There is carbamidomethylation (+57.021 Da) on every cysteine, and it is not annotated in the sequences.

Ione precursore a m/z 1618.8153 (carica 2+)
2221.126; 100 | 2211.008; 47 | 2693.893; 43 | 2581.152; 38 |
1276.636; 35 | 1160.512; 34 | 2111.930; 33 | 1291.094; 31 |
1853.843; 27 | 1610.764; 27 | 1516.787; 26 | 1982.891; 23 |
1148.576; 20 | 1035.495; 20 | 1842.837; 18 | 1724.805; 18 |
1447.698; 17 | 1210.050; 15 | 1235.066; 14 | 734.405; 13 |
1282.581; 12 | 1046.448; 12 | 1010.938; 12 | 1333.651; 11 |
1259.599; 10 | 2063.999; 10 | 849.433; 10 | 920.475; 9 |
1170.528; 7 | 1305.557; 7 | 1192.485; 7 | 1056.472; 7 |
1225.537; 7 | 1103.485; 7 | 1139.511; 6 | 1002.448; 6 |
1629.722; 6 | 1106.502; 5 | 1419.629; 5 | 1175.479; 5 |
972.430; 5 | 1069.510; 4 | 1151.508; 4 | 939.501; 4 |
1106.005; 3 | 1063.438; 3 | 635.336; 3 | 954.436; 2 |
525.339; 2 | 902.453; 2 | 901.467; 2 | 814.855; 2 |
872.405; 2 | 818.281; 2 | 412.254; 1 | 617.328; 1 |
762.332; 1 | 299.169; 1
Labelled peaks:
| m/z | ion |
|---|---|
| 635.336 | b5 |
| 734.405 | b6 |
| 849.433 | b7 |
| 920.475 | b8 |
| 1035.495 | b9 |
| 1148.576 | b10 |
| 1276.636 | b11 |
| 1333.651 | b12 |
| 1447.698 | b13 |
| 1610.764 | b14 |
| 1724.805 | b15 |
| 1853.843 | b16 |
| 1982.891 | b17 |
| 2111.930 | b18 |
| 1056.472 | b18++ |
| 2211.008 | b19 |
| 1106.005 | b19++ |
| 1170.528 | b20++ |
| 1291.094 | b22++ |
| 617.328 | b5-H2O |
| 902.453 | b8-H2O |
| 1259.599 | b11-NH3 |
| 1225.537 | b21-H2O++ |
| 1282.581 | b22-NH3++ |
| 299.169 | internal LQG |
| 412.254 | internal IQVA |
| 1106.502 | b19++ isotope |
Possible peptides:
  KYETLVDADLQGNYNEEEVEQLIQVALL [0.99]
Mods: none; Chemical formula: C143H226N34O51; Precursor mass error: +0.7 ppm; Backbone bonds with an ion: 17 of 27; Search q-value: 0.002

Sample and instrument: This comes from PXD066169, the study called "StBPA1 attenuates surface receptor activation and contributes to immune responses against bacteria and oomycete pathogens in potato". Taxon: Solanum tuberosum. Digested with trypsin. Instrument used: Q Exactive.